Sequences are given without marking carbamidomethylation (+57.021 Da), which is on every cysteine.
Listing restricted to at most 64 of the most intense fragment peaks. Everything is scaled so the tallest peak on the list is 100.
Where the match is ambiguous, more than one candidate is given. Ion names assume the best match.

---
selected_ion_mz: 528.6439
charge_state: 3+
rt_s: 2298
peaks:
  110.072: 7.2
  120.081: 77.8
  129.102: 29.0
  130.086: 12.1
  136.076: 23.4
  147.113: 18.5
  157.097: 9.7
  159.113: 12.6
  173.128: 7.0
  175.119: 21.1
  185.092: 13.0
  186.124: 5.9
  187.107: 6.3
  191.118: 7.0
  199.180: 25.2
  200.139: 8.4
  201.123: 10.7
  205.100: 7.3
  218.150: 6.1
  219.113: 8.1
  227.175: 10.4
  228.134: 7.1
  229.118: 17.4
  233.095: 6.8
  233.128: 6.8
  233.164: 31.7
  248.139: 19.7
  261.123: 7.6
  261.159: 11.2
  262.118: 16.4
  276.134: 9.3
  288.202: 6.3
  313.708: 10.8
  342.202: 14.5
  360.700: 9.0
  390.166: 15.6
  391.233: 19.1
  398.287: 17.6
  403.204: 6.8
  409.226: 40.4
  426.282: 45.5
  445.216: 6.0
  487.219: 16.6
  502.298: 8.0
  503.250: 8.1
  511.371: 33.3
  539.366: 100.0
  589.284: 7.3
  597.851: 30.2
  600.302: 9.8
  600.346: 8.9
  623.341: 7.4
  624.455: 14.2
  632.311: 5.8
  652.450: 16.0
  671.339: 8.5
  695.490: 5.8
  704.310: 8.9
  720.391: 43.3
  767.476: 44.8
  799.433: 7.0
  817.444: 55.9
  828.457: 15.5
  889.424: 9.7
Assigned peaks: 129.10 y1-H2O, 130.09 y1-NH3, 136.08 immonium Y, 147.11 y1, 200.14 y2-H2O, 201.12 y2-NH3, 218.15 y2, 342.20 int. LID, 360.70 y6++, 390.17 int. PYE, 398.29 a4, 409.23 y7++, 426.28 b4, 487.22 int. PPYE, 503.25 int. PYEL, 511.37 a5, 539.37 b5, 600.30 int. PPYEL, 623.34 y5, 624.46 a6, 652.45 b6, 671.34 int. PPYELA, 720.39 y6, 767.48 b7, 799.43 y7-H2O, 817.44 y7
Best hit: RGLVLIDPPYELAK 99%
Molecular formula: C74H122N18O20; Theoretical neutral mass: 1582.9083 Da; Explained intensity: 55%; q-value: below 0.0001

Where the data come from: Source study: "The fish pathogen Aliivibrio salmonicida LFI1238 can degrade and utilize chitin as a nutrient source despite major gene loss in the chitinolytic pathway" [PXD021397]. Derived from Aliivibrio salmonicida LFI1238. Experimental condition: strain: LFI1238; medium: minimal medium with 1% beta-chitin as sole carbon source; time: mid-exponential phase. Proteins were digested with trypsin. Peptides were fragmented with HCD and the spectra were recorded on Q Exactive.